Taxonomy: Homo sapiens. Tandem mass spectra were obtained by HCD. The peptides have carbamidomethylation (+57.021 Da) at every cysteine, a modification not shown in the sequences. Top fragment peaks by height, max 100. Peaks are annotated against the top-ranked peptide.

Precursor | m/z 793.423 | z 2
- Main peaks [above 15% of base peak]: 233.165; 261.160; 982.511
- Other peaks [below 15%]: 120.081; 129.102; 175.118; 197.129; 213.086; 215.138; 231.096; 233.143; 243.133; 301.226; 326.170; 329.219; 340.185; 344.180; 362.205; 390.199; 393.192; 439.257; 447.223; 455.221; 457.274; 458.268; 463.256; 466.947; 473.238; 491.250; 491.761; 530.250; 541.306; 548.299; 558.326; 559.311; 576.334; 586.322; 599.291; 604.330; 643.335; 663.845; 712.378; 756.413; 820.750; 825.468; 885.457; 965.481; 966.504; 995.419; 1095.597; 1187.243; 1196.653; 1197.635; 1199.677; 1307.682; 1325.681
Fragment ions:
imm. F	120.081
y1	175.118
internal TL-H2O	197.129
internal ET-H2O	213.086
internal TL	215.138
internal ET	231.096
a2	233.165
internal LE	243.133
b2	261.160
internal LET-H2O	326.170
internal LPE	340.185
internal LET	344.180
a3	362.205
b3	390.199
y3	393.192
a4	463.256
b4-H2O	473.238
b4	491.250
y8^2+	491.761
y4	530.250
y9^2+	548.299
a5	576.334
b5-H2O	586.322
b5	604.330
y5	643.335
y6	756.413
y7	885.457
y8-NH3	965.481
y8	982.511
y9	1095.597
y10	1196.653
y11-H2O	1307.682
y11	1325.681
Interpretation: FLETLPELLHMSR 99%
Molecular formula: C72H116N18O20S
Stretches of unproven order: F1-L2, M11-S12